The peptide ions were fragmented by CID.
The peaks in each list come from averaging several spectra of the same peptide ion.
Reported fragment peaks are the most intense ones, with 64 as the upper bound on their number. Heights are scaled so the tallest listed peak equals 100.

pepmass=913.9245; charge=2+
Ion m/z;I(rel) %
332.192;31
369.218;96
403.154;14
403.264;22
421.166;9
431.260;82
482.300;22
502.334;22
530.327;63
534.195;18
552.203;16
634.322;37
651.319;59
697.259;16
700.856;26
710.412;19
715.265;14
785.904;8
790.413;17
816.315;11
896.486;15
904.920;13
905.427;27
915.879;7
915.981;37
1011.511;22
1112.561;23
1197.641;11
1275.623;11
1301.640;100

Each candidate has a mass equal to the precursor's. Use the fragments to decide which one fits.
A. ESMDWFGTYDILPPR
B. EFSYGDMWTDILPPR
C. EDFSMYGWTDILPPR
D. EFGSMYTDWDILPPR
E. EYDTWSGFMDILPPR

It's D: EFGSMYTDWDILPPR.

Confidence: 0.99
Fragment assignments:
ion	m/z
y3	369.22
b4-18	403.15
b4	421.17
y4	482.30
b5-18	534.20
b5	552.20
b6-18	697.26
y6	710.41
b6	715.27
b7	816.32
y7	896.49
precursor-18^2	904.92
y8	1011.51
y9	1112.56
y10	1275.62